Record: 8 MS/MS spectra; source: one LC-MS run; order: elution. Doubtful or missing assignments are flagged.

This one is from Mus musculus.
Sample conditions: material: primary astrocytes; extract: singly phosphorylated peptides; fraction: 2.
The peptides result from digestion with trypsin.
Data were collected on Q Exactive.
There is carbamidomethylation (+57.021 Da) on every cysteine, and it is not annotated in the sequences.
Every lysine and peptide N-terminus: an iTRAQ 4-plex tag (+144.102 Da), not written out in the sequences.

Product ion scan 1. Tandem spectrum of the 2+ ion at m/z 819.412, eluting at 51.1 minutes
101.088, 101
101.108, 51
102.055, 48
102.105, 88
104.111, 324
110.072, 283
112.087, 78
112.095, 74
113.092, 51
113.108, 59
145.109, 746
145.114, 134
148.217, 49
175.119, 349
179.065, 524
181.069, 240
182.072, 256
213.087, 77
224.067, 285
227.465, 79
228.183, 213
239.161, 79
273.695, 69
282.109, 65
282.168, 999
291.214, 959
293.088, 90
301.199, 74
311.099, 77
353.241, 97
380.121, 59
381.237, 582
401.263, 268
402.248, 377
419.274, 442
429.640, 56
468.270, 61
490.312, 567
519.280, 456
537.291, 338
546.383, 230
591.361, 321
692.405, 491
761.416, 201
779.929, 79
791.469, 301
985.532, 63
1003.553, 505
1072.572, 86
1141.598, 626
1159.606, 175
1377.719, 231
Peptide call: HVSS[Phospho]PDVTTAQK [99%]
PTMs: phosphorylation on S4
Formula: C61[13C]6H113N18[15N]2O25P
Share of listed intensity explained: 59%
Taxon: Mus musculus
Order taken from the database: P5-D6
Labelled peaks: 110.072 imm H; 145.109 cleaved tag; 213.087 internal-PD; 282.168 b1; 291.214 y1; 353.241 a2; 381.237 b2; 401.263 y2-18; 402.248 y2-17; 419.274 y2; 468.270 b3; 490.312 y3; 537.291 b4-98; 591.361 y4; 692.405 y5; 791.469 y6; 985.532 y8-18; 1003.553 y8; 1072.572 y9-98; 1159.606 y10-98

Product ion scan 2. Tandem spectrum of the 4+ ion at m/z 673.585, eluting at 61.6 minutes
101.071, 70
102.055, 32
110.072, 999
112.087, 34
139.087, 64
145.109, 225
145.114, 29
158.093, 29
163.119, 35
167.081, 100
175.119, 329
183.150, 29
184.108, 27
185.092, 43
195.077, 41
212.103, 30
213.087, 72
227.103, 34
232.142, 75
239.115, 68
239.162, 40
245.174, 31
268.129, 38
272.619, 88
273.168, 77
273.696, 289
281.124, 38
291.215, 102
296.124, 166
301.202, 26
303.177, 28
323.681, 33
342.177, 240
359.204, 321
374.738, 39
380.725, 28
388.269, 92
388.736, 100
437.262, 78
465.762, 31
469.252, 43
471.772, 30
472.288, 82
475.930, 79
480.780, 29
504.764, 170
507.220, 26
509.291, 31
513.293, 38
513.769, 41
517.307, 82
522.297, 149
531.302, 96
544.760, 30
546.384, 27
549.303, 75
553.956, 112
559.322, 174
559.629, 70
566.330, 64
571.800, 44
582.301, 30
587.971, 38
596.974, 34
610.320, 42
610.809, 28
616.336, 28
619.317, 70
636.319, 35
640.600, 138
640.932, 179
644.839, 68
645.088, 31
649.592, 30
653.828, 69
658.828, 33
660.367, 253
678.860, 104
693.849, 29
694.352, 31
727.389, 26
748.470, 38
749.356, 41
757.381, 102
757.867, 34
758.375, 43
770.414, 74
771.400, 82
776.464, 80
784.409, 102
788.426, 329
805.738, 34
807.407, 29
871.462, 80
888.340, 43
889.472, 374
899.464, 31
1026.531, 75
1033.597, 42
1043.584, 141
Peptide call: QHRPLPSTPES[Phospho]PNHTQTSIPSR [65%] or QHRPLPST[Phospho]PESPNHTQTSIPSR [25%] or QHRPLPS[Phospho]TPESPNHTQTSIPSR [5%]
The fragments leave the site open.
Taxon: Mus musculus
Labelled peaks under the best match: 101.071 imm Q; 102.055 imm E; 110.072 imm H; 112.087 imm R-17; 145.109 cleaved tag; 158.093 y1-17; 167.081 internal-PS-18; 175.119 y1; 184.108 internal-PN-28; 185.092 internal-PS; 212.103 internal-PN; 227.103 internal-PE; 239.115 internal-HT; 245.174 a1; 273.168 b1; 323.681 b4-17(2+); 342.177 y3-17; 359.204 y3; 388.736 b5(2+); 437.262 b6(2+); 471.772 b7-18(2+); 472.288 y4; 480.780 b7(2+); 504.764 y9-18(2+); 513.769 y9(2+); 522.297 b8-18(2+); 531.302 b8(2+); 549.303 b3-17; 559.322 y5; 566.330 b3; 610.809 y11-17(2+); 619.317 y11(2+); 653.828 y12-98(2+); 660.367 y6; 678.860 b11-98(2+); 727.389 b12-98(2+); 748.470 a5; 770.414 y7-18; 771.400 y7-17; 776.464 b5; 784.409 b13-98(2+); 788.426 y7; 871.462 y8-18; 889.472 y8; 1026.531 y9; 1043.584 b8-18

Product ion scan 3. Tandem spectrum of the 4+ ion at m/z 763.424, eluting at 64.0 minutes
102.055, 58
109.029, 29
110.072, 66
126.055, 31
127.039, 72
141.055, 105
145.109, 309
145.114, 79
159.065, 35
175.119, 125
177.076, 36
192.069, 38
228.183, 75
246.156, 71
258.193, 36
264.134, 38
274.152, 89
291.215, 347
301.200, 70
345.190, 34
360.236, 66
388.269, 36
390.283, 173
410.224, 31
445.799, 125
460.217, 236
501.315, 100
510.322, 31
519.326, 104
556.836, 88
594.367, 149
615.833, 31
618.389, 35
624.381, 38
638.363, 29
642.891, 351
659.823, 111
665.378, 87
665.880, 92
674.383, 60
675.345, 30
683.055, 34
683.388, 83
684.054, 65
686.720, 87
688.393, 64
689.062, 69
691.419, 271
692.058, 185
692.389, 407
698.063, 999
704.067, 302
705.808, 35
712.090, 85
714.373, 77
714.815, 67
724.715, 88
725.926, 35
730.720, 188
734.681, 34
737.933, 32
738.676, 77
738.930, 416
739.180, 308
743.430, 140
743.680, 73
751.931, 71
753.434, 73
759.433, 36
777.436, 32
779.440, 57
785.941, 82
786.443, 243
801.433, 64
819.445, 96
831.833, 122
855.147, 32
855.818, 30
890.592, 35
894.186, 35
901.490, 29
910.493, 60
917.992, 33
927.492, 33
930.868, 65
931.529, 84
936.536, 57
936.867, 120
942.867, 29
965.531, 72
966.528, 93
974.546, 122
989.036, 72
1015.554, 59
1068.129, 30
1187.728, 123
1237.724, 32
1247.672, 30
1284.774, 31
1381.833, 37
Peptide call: EADSKPVSQKS[Phospho]PPPAEKVEVK [99%]
PTMs: phosphorylation on S11
Formula: C118[13C]15H225N31[15N]5O42P
Share of listed intensity explained: 40%
Taxon: Mus musculus
Order taken from the database: S4-K5, P6-Q9, P14-A15
Labelled peaks: 102.055 imm E; 145.109 cleaved tag; 246.156 a1; 274.152 b1; 291.215 y1; 345.190 b2; 390.283 y2; 410.224 b5(2+); 445.799 y5(2+); 460.217 b3; 501.315 y3-18; 510.322 y6(2+); 519.326 y3; 594.367 y8(2+); 615.833 b9(2+); 618.389 y4; 642.891 y9(2+); 691.419 y10(2+); 725.926 y11-98(2+); 738.930 precursor-98(4+); 739.180 precursor-98(4+) 13C; 751.931 b10(2+); 786.443 b11-98(2+); 801.433 b5-18; 819.445 b5; 890.592 y5; 966.528 y13-17(2+); 1187.728 y8; 1284.774 y9; 1381.833 y10

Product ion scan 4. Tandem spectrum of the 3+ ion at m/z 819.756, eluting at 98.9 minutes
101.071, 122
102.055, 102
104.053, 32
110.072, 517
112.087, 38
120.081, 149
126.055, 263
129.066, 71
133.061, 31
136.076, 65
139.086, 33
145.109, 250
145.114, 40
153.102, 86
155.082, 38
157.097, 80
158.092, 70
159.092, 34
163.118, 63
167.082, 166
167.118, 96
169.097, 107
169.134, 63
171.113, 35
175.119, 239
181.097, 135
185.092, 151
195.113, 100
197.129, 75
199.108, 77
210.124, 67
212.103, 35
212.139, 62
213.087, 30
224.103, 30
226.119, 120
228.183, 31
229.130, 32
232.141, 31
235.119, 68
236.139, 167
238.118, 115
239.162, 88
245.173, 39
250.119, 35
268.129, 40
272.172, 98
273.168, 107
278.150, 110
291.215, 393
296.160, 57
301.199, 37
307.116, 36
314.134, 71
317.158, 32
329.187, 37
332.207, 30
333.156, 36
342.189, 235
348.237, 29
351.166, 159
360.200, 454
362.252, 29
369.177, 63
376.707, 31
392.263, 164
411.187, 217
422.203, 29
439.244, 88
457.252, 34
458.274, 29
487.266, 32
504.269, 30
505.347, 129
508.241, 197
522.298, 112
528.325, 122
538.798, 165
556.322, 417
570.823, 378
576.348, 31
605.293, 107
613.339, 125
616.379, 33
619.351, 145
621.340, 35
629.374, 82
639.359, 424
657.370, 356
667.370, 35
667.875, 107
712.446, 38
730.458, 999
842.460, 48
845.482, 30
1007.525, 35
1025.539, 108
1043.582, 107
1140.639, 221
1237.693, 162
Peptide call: GASPVTPSTT[Phospho]PPPPTDPQLTK [45%] or GASPVTPS[Phospho]TTPPPPTDPQLTK [35%] or GASPVTPST[Phospho]TPPPPTDPQLTK [15%]
The fragments leave the site open.
Taxon: Mus musculus
Labelled peaks under the best match: 101.071 imm Q; 145.109 cleaved tag; 157.097 internal-SP-28; 167.082 internal-SP-18; 167.118 internal-PP-28; 169.134 internal-PV-28; 171.113 internal-TP-28; 181.097 internal-TP-18; 185.092 internal-SP; 195.113 internal-PP; 197.129 internal-PV; 199.108 internal-TP; 213.087 internal-DP; 226.119 internal-PQ; 245.173 a2; 273.168 b2; 278.150 internal-PPT-18; 291.215 y1; 296.160 internal-PPT; 314.134 internal-PTD; 332.207 a3; 342.189 b3-18; 360.200 b3; 392.263 y2; 411.187 internal-PPTD; 439.244 b4-18; 457.252 b4; 505.347 y3; 508.241 internal-PPPTD; 522.298 y8(2+); 528.325 a5; 556.322 b5; 570.823 y9(2+); 605.293 internal-PPPPTD; 616.379 y4-17; 619.351 y10(2+); 629.374 a6; 639.359 b6-18; 657.370 b6; 667.875 y11(2+); 712.446 y5-18; 730.458 y5; 845.482 y6; 1025.539 b10-98; 1043.582 y8; 1140.639 y9; 1237.693 y10

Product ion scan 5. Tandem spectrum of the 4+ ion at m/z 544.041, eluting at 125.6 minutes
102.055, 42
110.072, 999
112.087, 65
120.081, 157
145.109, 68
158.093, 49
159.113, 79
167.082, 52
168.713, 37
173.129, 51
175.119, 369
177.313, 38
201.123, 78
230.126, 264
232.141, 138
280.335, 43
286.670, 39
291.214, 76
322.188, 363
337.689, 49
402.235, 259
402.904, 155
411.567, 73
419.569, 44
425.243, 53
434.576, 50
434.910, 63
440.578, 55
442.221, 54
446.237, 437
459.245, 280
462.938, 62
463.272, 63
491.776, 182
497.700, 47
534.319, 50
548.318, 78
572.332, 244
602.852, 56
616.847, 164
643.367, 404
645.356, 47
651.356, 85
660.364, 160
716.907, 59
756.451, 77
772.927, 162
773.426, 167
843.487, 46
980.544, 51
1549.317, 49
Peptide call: SVDIS[Phospho]PTRLHSLALHFR [80%] or SVDISPT[Phospho]RLHSLALHFR [20%]
The fragments leave the site open.
Taxon: Mus musculus
Labelled peaks under the best match: 110.072 imm H; 112.087 imm R-17; 120.081 imm F; 145.109 cleaved tag; 158.093 y1-17; 173.129 internal-SL-28; 175.119 y1; 201.123 internal-SL; 230.126 y3(2+); 232.141 b1; 286.670 y4(2+); 322.188 y2; 442.221 y3-17; 446.237 b3; 459.245 y3; 491.776 b8-98(2+); 548.318 b9-98(2+); 572.332 y4; 616.847 b10-98(2+); 643.367 y5; 660.364 b11-98(2+); 716.907 b12-98(2+); 756.451 y6; 843.487 y7; 980.544 y8

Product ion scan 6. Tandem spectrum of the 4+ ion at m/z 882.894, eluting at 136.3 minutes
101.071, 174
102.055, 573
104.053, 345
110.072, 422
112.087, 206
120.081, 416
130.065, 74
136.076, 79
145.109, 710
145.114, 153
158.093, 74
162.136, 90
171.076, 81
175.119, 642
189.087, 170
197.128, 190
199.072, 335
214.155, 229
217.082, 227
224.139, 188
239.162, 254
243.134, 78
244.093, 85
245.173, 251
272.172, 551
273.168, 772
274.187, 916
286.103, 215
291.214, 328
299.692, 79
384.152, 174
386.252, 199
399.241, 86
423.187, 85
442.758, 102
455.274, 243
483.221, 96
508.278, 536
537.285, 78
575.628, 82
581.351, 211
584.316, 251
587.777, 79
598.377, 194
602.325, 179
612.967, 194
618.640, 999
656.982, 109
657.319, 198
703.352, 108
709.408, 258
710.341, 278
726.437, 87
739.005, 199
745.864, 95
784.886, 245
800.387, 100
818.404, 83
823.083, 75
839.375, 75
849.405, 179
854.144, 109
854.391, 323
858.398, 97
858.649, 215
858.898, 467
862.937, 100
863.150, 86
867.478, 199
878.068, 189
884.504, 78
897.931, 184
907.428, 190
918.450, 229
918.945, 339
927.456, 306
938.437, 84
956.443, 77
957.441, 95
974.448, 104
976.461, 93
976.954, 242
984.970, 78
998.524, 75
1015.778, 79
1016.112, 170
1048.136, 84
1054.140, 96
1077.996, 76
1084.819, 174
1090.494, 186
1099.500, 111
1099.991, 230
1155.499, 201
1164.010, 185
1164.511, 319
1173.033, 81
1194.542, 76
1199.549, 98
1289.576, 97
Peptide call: QLSESES[Phospho]SLEMDDERYFNEMSAQGLRPR [40%] or QLSES[Phospho]ESSLEMDDERYFNEMSAQGLRPR [25%] or QLSESESS[Phospho]LEMDDERYFNEMSAQGLRPR [20%] or QLS[Phospho]ESESSLEMDDERYFNEMSAQGLRPR [10%]
The fragments leave the site open.
Taxon: Mus musculus
Labelled peaks under the best match: 101.071 imm Q; 102.055 imm E; 104.053 imm M; 112.087 imm R-17; 120.081 imm F; 136.076 imm Y; 145.109 cleaved tag; 158.093 y1-17; 175.119 y1; 189.087 internal-SE-28; 199.072 internal-SE-18; 217.082 internal-SE; 243.134 internal-LE; 244.093 internal-NE; 245.173 a1; 272.172 y2; 273.168 b1; 299.692 y5(2+); 386.252 b2; 399.241 y7(2+); 442.758 y8(2+); 455.274 b3-18; 508.278 y9(2+); 575.628 y14(3+); 581.351 y5-17; 584.316 b4-18; 598.377 y5; 602.325 b4; 618.640 y15(3+); 656.982 y16(3+); 657.319 y16(3+) 13C; 703.352 y12(2+); 709.408 y6-17; 726.437 y6; 739.005 y18(3+); 784.886 y13(2+); 800.387 b6-18; 818.404 b6; 858.398 precursor-98(4+); 858.649 precursor-98(4+) 13C; 858.898 precursor-98(4+) 13C2; 862.937 y14(2+); 867.478 y8-17; 884.504 y8; 918.450 y15-18(2+); 918.945 y15-17(2+); 927.456 y15(2+); 974.448 b8-98; 976.461 y16-17(2+); 984.970 y16(2+); 998.524 y9-17; 1099.500 y18-17(2+); 1164.010 y19-17(2+); 1164.511 y19-17(2+) 13C

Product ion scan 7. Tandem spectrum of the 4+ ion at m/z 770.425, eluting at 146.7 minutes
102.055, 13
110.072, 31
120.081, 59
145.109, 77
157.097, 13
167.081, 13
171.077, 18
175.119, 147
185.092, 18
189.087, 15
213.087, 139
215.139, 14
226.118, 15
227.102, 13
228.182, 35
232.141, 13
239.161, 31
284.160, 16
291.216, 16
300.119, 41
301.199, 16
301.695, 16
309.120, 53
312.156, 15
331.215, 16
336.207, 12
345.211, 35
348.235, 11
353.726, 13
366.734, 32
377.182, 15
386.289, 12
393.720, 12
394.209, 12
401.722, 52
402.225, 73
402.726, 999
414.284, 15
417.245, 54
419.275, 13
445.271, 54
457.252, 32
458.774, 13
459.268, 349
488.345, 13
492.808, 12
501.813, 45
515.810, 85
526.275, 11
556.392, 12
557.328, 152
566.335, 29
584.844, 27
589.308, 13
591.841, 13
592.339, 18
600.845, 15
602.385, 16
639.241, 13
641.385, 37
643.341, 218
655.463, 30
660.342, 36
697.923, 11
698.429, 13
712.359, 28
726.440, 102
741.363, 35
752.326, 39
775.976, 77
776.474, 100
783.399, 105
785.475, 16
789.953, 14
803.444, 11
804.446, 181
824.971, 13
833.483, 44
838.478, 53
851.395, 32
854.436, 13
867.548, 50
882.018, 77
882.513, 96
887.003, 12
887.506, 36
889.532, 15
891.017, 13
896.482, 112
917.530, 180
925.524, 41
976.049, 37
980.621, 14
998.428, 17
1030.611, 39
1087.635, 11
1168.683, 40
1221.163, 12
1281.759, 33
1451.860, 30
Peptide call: AKNSDLLTSPDVGLLKLAS[Phospho]PELER [99%]
PTMs: phosphorylation on S19
Formula: C124[13C]9H229N33[15N]3O44P
Share of listed intensity explained: 77%
Taxon: Mus musculus
Order taken from the database: A1-K2, S9-S19, P20-E21, L22-E23
Labelled peaks: 102.055 imm E; 145.109 cleaved tag; 157.097 internal-VG; 167.081 internal-SP-18; 171.077 internal-TS-18; 175.119 y1; 185.092 internal-SP; 189.087 internal-TS; 213.087 internal-PD; 215.139 internal-LT; 227.102 internal-PE; 300.119 internal-SPD; 301.695 b3(2+); 312.156 internal-PDV; 336.207 b4-18(2+); 345.211 b4(2+); 386.289 internal-LK; 393.720 b5-18(2+); 394.209 b5-17(2+); 402.726 b5(2+); 417.245 y3; 459.268 b6(2+); 488.345 b2; 515.810 b7(2+); 556.392 internal-GLLK; 557.328 b8-18(2+); 566.335 b8(2+); 584.844 y9-98(2+); 589.308 internal-KNSD; 600.845 b9-18(2+); 602.385 b3; 641.385 y10-98(2+); 643.341 y5; 697.923 y11-98(2+); 698.429 y11-98(2+) 13C; 712.359 y6-98; 726.440 y12-98(2+); 775.976 y13-98(2+); 776.474 y13-98(2+) 13C; 783.399 y7-98; 804.446 b5; 833.483 y14-98(2+); 882.018 y15-98(2+); 882.513 y15-98(2+) 13C; 889.532 a6; 896.482 y8-98; 917.530 b6; 925.524 y16-98(2+); 976.049 y17-98(2+); 1030.611 b7; 1168.683 y9-98; 1281.759 y10-98; 1451.860 y12-98

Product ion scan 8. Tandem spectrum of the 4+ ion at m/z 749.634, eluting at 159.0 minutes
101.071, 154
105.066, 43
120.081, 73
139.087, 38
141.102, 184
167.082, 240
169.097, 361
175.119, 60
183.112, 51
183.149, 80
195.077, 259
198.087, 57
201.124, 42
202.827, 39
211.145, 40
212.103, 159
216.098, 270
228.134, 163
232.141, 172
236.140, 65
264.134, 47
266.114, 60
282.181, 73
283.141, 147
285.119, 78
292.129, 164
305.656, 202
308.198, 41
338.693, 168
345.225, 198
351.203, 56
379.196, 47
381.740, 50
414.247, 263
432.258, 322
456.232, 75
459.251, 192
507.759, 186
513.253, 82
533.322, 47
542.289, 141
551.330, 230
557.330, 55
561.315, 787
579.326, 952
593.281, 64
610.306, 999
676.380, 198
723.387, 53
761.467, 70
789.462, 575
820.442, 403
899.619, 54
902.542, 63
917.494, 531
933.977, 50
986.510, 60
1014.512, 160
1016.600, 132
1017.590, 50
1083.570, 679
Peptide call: SLSFPILNPALSQSSQPS[Phospho]PPLPGSHGR [99%]
PTMs: phosphorylation on S18
Formula: C127[13C]3H208N36[15N]O42P
Share of listed intensity explained: 82%
Taxon: Mus musculus
Order taken from the database: N8-S18, S24-G26
Labelled peaks: 101.071 imm Q; 120.081 imm F; 141.102 internal-PA-28; 169.097 internal-PA; 175.119 y1; 183.112 internal-LS-18; 183.149 internal-PI-28; 198.087 internal-SQ-18; 201.124 internal-LS; 211.145 internal-PI; 212.103 internal-NP; 216.098 internal-SQ; 228.134 internal-LN; 232.141 b1; 282.181 internal-PAL; 283.141 internal-NPA; 305.656 y6(2+); 308.198 internal-PPL; 345.225 b2; 414.247 b3-18; 432.258 b3; 456.232 y4; 459.251 y9(2+); 513.253 y5; 542.289 y11-98(2+); 551.330 a4; 561.315 b4-18; 579.326 b4; 593.281 y6-17; 610.306 y6; 676.380 b5; 723.387 y7; 761.467 a6; 789.462 b6; 820.442 y8; 902.542 b7; 917.494 y9; 986.510 y10-98; 1083.570 y11-98